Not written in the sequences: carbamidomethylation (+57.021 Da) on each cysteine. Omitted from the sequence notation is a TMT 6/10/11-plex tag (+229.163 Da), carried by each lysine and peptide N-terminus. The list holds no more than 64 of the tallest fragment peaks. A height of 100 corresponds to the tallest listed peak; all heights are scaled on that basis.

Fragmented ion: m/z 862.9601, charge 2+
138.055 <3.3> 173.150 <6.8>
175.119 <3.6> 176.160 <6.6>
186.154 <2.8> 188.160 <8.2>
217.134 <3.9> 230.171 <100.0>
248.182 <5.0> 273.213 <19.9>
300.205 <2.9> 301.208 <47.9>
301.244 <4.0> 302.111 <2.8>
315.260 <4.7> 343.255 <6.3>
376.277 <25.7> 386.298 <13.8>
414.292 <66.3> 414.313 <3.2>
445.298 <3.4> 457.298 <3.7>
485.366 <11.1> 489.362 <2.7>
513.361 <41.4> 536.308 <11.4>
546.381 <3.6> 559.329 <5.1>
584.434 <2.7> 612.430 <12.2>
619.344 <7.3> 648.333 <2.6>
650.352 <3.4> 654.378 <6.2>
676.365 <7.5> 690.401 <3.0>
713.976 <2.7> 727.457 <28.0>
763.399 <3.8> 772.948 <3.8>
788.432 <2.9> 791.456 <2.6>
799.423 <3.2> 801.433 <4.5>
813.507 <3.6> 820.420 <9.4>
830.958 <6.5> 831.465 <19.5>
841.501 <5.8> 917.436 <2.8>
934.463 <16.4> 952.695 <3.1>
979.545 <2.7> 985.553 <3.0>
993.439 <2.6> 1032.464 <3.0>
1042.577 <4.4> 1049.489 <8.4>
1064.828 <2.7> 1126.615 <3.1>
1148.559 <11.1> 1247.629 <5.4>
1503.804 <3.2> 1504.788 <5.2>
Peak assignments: 376.277 -> y1, 536.308 -> y2, 301.208 -> b1, 414.292 -> b2, 513.361 -> b3, 612.430 -> b4, 727.457 -> b5, 841.501 -> b6, 985.553 -> b8, 1042.577 -> b9, 619.344 -> y3-64, 676.365 -> y4-64, 763.399 -> y5-64, 820.420 -> y6-64, 934.463 -> y7-64, 1049.489 -> y8-64, 1148.559 -> y9-64, 1247.629 -> y10-64, 273.213 -> a1, 386.298 -> a2, 485.366 -> a3, 584.434 -> a4, 813.507 -> a6, 830.958 -> precursor-64^2+, 230.171 -> whole tag
Top candidate: ALVVDNGSGM[Oxidation]CK
Est. probability: 99%
Also possible: none found
Calculated monoisotopic mass: 1723.9003 Da
Precursor error: +3.1 ppm
Bonds covered: 10 of 11
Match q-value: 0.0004
Observed mass: 1723.906 Da
Cleavage: one end was not made by the enzyme
Residues whose order the peaks leave open: G7-S8

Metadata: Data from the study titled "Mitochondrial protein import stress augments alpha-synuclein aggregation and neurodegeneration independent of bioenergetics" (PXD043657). The sample analysed here came from Mus musculus. Recorded for this sample: material: spinal cord, Triton X-100 insoluble fraction; extract: 0.5% Triton X-100 insoluble fraction. The digesting enzyme was trypsin. Note that the instrument was Orbitrap Fusion Lumos.